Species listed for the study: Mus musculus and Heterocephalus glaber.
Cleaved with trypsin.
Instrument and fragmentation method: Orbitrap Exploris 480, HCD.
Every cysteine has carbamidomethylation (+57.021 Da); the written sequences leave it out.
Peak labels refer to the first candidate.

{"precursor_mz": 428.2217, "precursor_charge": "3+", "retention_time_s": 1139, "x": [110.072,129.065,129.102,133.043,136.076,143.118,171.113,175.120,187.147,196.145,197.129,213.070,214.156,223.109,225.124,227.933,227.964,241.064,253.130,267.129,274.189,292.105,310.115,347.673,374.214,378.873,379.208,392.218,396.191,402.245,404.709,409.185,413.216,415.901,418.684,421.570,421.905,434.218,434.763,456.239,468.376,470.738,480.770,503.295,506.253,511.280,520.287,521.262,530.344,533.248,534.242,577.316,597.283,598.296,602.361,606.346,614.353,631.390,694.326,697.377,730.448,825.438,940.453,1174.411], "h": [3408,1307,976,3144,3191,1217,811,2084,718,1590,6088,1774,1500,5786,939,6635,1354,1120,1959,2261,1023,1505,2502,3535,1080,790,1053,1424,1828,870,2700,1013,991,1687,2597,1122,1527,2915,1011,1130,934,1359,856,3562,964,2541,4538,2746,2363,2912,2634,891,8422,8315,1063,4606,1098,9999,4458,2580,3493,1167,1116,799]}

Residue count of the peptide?
Its length is 12 residues.

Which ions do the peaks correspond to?
imm H 110.072; b2 129.065; y1 175.120; a3 214.156; y3 374.214; y7-17(2+) 404.709; y7(2+) 413.216; y8(2+) 470.738; y4 511.280; y9(2+) 521.262; y5 598.296; y6 697.377; y7 825.438; y8 940.453

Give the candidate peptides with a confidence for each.
- AGLTDQVSHQAR (secure, 99%)

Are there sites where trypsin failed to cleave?
There are none.

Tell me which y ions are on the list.
y1, y3, y4, y5, y6, y7, y8 and y9.

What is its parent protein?
Atlastin-2 isoform 2 (ATL2, A0A0N8EUR6, Heterocephalus glaber), residues 568 to 579 (shared; other genes: 1).